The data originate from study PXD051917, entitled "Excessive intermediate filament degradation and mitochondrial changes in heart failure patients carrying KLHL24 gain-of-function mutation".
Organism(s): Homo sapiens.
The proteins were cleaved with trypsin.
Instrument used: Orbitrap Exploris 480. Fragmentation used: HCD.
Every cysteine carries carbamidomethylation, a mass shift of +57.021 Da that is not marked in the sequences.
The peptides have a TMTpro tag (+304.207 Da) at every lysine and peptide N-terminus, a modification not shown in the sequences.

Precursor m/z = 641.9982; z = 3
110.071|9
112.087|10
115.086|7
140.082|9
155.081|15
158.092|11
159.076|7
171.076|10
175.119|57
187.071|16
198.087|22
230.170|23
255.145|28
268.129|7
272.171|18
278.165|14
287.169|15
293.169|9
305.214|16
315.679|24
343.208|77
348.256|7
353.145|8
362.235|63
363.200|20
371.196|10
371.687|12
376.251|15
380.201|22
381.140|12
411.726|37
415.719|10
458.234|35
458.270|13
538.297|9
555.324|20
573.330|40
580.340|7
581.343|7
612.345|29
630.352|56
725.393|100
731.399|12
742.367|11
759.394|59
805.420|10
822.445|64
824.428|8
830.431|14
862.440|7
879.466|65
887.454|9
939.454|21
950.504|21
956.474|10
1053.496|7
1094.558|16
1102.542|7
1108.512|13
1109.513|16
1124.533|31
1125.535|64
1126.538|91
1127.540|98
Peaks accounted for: 175.119 = y1 +R; 458.270 = y4 +P[Oxidation]GL; 555.324 = y5 +P; 278.165 = y5^2+; 612.345 = y6 +G; 725.393 = y7 +P[Oxidation]; 363.200 = y7^2+; 822.445 = y8 +P; 411.726 = y8^2+; 879.466 = y9 +G; 950.504 = y10 +A; 1094.558 = y12 +GS; 362.235 = b1 +G; 573.330 = b3 +PN; 630.352 = b4 +G; 759.394 = b5 +E; 830.431 = b6 +A; 887.454 = b7 +G; 1102.542 = b10 +SAG; 158.092 = y1-NH3; 538.297 = y5-NH3; 805.420 = y8-NH3; 862.440 = y9-NH3; 742.367 = b5-NH3; 956.474 = b8-H2O; 731.399 = a5; 155.081 = internal GP; 159.076 = internal SA; 171.076 = internal P[Oxidation]G; 187.071 = internal GE; 268.129 = internal GPP[Oxidation]; 112.087 = immonium R-NH3; 305.214 = whole tag
Sequence: GPNGEAGSAGPP[Oxidation]GPP[Oxidation]GLR
Reliability: more likely than not
Observed mass: 1922.973 Da